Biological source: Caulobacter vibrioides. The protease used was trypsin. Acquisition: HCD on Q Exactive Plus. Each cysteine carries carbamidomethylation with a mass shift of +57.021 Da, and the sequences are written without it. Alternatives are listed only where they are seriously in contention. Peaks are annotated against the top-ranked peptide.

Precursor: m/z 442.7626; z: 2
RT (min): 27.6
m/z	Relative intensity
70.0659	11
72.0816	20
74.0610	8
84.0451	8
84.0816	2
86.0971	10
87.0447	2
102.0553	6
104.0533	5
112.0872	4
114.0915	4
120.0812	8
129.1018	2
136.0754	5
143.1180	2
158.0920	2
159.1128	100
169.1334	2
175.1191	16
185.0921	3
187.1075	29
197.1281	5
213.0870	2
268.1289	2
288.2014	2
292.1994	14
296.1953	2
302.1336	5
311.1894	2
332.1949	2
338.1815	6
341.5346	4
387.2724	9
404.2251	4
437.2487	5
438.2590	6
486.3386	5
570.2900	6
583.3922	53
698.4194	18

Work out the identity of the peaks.
immonium P at 70.0659, immonium V at 72.0816, immonium L/I at 86.0971, immonium R-NH3 at 112.0872, y1-NH3 at 158.0920, a2 at 159.1128, PV-CO internal at 169.1334, y1 at 175.1191, DP-CO internal at 185.0921, b2 at 187.1075, PV internal at 197.1281, DP internal at 213.0870, y2 at 288.2014, y5^2 at 292.1994, PVV internal at 296.1953, b3 at 302.1336, y3 at 387.2724, y4 at 486.3386, y5 at 583.3922, y6 at 698.4194

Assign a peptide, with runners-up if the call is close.
- SVDPVVLR (99%)

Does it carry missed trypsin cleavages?
No.

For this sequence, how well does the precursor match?
With a calculated m/z of 442.7636, the error comes to -2.3 ppm.

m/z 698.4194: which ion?
Peak at m/z 698.4194, assigned y6: the last 6 residues (DPVVLR), charge 1+.